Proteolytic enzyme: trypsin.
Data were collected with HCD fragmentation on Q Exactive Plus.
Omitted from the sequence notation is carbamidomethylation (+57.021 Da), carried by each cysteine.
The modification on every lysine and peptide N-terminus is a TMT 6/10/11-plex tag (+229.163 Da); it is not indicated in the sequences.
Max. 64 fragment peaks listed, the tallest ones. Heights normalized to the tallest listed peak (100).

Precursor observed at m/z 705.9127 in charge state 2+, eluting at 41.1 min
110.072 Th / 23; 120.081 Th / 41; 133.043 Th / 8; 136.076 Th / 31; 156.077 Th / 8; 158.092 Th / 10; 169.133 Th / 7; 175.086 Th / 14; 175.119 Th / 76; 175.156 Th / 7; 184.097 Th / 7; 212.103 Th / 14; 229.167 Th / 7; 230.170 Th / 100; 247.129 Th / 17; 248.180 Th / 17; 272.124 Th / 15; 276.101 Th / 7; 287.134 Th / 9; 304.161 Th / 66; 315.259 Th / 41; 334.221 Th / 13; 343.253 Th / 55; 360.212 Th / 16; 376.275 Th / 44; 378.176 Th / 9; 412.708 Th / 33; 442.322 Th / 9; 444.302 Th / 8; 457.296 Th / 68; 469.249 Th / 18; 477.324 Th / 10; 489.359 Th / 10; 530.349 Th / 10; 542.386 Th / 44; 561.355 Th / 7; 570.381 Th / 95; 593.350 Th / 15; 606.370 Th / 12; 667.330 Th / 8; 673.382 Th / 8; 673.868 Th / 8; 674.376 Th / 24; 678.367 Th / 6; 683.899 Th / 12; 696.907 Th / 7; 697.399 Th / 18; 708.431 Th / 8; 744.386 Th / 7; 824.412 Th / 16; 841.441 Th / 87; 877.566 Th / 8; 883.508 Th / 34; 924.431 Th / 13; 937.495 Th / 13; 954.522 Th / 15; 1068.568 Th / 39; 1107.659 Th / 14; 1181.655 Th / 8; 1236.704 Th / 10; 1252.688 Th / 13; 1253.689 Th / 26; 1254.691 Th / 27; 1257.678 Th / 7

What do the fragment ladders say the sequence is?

With m/z 705.9127 and charge 2+, the precursor has a neutral mass of 1409.811 Da.

y ions read from the C-terminal end; the starting point is water plus a proton (19.018):
y1 175.119: +156.101 = R
y2 304.161: +129.042 = E
y? 744.386: +440.225 = a gap, left open
y? 841.441: +97.055 = P
y? 954.522: +113.081 = L/I
y? 1068.568: +114.046 = N
Between the last y ion and the whole peptide (MH+): 342.25 = L/I with the terminal +229.16

b series, read from the N-terminus, starting from a proton (1.007):
b1 343.253: +342.246 = L/I with the terminal +229.16
b2 457.296: +114.043 = N
b3 570.381: +113.085 = L/I
b? 877.566: +307.185 = a gap, left open
b? 1107.659: +230.093 = a mass that would fit E + T, or M + V
b? 1236.704: +129.045 = E
From the final b ion to the whole peptide (MH+ minus water): 156.10 = R

Given the precursor mass, the b ion at 877.566 and the y ion at 744.386 break bonds that are 210.13 apart: a mass that would fit L/I + P

These singly charged ions give only part of the sequence: LNLP[210.13][230.093]ER. L stands for leucine or isoleucine, which have the same mass.

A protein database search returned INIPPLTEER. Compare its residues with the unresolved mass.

PL accounts for the 210.13 gap (calc. 210.137).
TE accounts for the 230.093 gap (calc. 230.090).
Whole peptide: calculated 1409.808 Da, measured 1409.811.

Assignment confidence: 0.99
Matched peaks: y1-NH3 (158.092) | y1 (175.119) | intact tag (230.170) | y2-NH3 (287.134) | y2 (304.161) | a1 (315.259) | b1 (343.253) | y7-NH3 2+ (412.708) | b2 (457.296) | y8-NH3 2+ (469.249) | a3 (542.386) | b3 (570.381) | internal PPLTEE (667.330) | precursor-H2O 2+ (696.907) | precursor-NH3 2+ (697.399) | y6 (744.386) | y7-NH3 (824.412) | y7 (841.441) | b6 (877.566) | y8-NH3 (937.495) | y8 (954.522) | y9 (1068.568) | b8 (1107.659) | b9 (1236.704)